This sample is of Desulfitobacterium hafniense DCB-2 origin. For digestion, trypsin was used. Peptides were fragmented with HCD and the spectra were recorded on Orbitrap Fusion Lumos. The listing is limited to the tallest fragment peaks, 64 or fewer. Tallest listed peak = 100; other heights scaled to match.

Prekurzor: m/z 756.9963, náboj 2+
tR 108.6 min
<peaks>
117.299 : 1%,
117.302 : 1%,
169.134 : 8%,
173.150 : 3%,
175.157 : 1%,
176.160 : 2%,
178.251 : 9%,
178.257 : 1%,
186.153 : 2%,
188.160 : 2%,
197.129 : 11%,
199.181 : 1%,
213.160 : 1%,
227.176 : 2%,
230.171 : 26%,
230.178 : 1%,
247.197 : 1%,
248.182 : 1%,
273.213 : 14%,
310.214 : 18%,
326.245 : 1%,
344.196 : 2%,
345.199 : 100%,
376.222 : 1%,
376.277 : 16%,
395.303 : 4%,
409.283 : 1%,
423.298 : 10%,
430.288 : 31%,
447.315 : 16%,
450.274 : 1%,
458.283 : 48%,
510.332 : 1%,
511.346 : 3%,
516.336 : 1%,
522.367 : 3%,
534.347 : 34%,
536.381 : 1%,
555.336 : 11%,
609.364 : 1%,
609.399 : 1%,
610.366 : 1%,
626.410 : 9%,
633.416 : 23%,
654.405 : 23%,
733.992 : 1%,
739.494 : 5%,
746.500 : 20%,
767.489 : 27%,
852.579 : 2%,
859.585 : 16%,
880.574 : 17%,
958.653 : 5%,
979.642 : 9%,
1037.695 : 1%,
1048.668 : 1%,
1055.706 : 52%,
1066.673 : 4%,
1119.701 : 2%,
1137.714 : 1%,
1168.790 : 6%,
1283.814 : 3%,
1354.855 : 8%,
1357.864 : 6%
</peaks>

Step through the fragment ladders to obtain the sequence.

Neutral precursor mass: 1511.978 Da, from m/z 756.9963 at charge 2+.

Stepping through the y ions from the C-terminus, beginning from water plus a proton (19.018):
y1 376.277: +357.259 = K(+229.16)
y2 447.315: +71.038 = A
y3 534.347: +87.032 = S
y4 633.416: +99.069 = V
y5 746.500: +113.084 = L/I
y6 859.585: +113.085 = L/I
y7 958.653: +99.068 = V
y8 1055.706: +97.053 = P
y9 1168.790: +113.084 = L/I
End of the y ladder to MH+: 344.20 = D with the terminal +229.16

b series (read from the N-terminus; start 1.007, a proton):
b1 345.199: +344.192 = D with the terminal +229.16
b2 458.283: +113.084 = L/I
b3 555.336: +97.053 = P
b4 654.405: +99.069 = V
b5 767.489: +113.084 = L/I
b6 880.574: +113.085 = L/I
b7 979.642: +99.068 = V
b8 1066.673: +87.031 = S
b9 1137.714: +71.041 = A
Spacing between the final b ion and MH+ minus water: 357.26 = K(+229.16)

Sequence matched: (tmt)-DIPVLLVSAK(tmt) (theoretical mass 1511.969 Da). The masses do not tell L from I, so that choice is not read from the ladders.

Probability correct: 99%
Ions assigned: 169.134 is int PV-CO, 197.129 is int PV, 199.181 is int LL-CO, 213.160 is int VL, 227.176 is int LL, 230.171 is intact tag, 310.214 is int IPV, 326.245 is int VLL, 345.199 is b1, 376.277 is y1, 423.298 is int IPVL, 447.315 is y2, 458.283 is b2, 516.336 is y3-H2O, 522.367 is int PVLLV, 534.347 is y3, 555.336 is b3, 609.399 is int PVLLVS, 626.410 is a4, 633.416 is y4, 654.405 is b4, 739.494 is a5, 746.500 is y5, 767.489 is b5, 852.579 is a6, 859.585 is y6, 880.574 is b6, 958.653 is y7, 979.642 is b7, 1037.695 is y8-H2O, 1048.668 is b8-H2O, 1055.706 is y8, 1066.673 is b8, 1119.701 is b9-H2O, 1137.714 is b9, 1168.790 is y9